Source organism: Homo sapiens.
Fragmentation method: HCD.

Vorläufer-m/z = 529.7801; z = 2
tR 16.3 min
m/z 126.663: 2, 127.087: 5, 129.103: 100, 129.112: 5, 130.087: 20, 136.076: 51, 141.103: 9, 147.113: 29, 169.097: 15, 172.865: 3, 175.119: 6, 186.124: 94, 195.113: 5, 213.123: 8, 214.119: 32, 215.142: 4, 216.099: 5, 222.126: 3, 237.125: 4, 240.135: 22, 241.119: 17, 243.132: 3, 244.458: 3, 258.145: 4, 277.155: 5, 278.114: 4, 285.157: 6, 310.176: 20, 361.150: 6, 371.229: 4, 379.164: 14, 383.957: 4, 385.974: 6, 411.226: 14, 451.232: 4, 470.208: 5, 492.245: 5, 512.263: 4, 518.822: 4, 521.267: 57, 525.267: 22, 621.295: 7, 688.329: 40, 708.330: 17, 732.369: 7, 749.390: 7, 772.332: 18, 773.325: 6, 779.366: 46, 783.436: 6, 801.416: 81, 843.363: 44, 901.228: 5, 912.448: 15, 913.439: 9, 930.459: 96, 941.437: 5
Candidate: KEIYNTYK - 0.70 or KELYNTYK - 0.25
Measured neutral mass: 1057.546 Da
Peak identities (best match):
129.103,y1-H2O
130.087,y1-NH3
136.076,immonium Y
147.113,y1
215.142,int EI-CO
216.099,int NT
240.135,b2-H2O
241.119,b2-NH3
243.132,int EI
258.145,b2
277.155,int IY
278.114,int YN
310.176,y2
361.150,int YNT-H2O
371.229,b3
379.164,int YNT
411.226,y3
492.245,int IYNT
521.267,precursor-NH3^2
525.267,y4
688.329,y5
749.390,b6
801.416,y6
912.448,b7
913.439,y7-NH3
930.459,y7
Apparently also in the isolation window: NVASSM[+15.9949]FER (2+), giving y1 175.119, b2 214.119, b3 285.157, y3 451.232, y6 772.332, y7 843.363